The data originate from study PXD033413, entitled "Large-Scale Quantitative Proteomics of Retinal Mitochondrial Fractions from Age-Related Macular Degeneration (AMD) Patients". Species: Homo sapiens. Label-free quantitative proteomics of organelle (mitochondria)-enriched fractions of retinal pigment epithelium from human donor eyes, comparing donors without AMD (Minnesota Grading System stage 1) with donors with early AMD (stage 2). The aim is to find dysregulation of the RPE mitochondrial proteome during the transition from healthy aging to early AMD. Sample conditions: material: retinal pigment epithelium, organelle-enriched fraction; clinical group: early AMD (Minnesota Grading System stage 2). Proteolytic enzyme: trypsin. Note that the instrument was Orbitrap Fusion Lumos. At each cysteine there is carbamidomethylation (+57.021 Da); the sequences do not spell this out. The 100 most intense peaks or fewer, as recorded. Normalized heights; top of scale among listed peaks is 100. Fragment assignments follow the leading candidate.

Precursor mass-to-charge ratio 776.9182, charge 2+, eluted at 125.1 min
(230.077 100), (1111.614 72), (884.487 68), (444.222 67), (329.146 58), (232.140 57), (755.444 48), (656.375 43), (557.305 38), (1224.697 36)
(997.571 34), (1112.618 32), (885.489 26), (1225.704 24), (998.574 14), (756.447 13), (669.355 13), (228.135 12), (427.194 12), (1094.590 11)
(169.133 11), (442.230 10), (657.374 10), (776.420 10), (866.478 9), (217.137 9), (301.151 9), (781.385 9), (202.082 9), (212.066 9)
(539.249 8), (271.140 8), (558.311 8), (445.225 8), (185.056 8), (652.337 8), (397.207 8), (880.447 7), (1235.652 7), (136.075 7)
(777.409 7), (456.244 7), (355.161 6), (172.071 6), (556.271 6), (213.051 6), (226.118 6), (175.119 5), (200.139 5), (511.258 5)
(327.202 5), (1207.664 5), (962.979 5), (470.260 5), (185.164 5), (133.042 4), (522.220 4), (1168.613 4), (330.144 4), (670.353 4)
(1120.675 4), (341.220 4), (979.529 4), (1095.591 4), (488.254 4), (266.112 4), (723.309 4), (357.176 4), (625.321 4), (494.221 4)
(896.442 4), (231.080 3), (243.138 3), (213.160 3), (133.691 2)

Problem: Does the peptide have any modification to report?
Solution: No, none to report.

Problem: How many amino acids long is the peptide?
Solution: A total of 14 residues.

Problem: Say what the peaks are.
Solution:
ion	m/z
y1	175.119
y2	232.140
y4	444.222
y5	557.305
y6	656.375
y7	755.444
y8	884.487
y9	997.571
y10	1111.614
y11	1224.697
b2	230.077
b3	329.146
b4	442.230
b5	556.271
b6	669.355
y3-NH3	330.144
y4-NH3	427.194
y8-H2O	866.478
y10-NH3	1094.590
y11-NH3	1207.664
b2-H2O	212.066
b2-NH3	213.051
b5-NH3	539.249
b6-NH3	652.337
b8-NH3	880.447
a2	202.082
a3	301.151
int(VL-CO)	185.164
int(LN-CO)	200.139
int(VL)	213.160
int(LN)	228.135
int(NVL)	327.202
int(LNL)	341.220
int(NLE)	357.176
int(NLEV)	456.244
int(LNLE)	470.260
b2 13C	231.080
y4 13C	445.225
y5 13C	558.311
y6 13C	657.374
b6 13C	670.353
y7 13C	756.447
y8 13C	885.489
y9 13C	998.574
y10-NH3 13C	1095.591
y10 13C	1112.618
y11 13C	1225.704

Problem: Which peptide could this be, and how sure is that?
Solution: DNVLNLEVVLPDGR (99%)

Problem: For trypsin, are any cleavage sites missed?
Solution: No missed cleavages.